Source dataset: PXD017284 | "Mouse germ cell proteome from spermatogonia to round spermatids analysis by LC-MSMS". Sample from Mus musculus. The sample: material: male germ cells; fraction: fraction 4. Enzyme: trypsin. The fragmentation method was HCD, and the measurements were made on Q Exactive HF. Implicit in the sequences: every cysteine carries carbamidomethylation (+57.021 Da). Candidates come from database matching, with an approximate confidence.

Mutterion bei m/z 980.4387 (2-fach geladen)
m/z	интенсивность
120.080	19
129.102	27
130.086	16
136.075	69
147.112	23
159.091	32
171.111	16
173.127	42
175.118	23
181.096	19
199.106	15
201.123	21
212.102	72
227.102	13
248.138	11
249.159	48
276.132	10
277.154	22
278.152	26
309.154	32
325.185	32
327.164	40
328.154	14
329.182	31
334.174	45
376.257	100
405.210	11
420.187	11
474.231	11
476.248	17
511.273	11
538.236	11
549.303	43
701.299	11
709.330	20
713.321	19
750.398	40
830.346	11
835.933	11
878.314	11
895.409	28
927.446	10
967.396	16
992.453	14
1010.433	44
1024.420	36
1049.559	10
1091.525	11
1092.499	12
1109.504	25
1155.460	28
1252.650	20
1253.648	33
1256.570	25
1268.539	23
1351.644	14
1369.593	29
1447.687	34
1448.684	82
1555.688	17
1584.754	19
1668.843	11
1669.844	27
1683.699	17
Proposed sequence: YLGAWTLMGHEYMEMK
Conf.: confident
Elemental formula: C89H130N20O24S3 | Precursor mass error: -5.1 ppm | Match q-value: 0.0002 | Protein: Cell division cycle protein 23 homolog (Cdc23, Q8BGZ4) | Measured neutral mass: 1958.863 Da | Order taken from the database: Y1-L2, M13-E14
Peaks accounted for: [(147.112, "y1 +K"), (278.152, "y2 +M"), (538.236, "y4 +ME"), (701.299, "y5 +Y"), (830.346, "y6 +E"), (967.396, "y7 +H"), (1024.420, "y8 +G"), (1155.460, "y9 +M"), (1268.539, "y10 +L"), (1369.593, "y11 +T"), (1555.688, "y12 +W"), (277.154, "b2 +YL"), (334.174, "b3 +G"), (405.210, "b4 +A"), (129.102, "y1-H2O"), (130.086, "y1-NH3"), (249.159, "a2"), (136.075, "imm(Y)"), (159.091, "imm(W)")]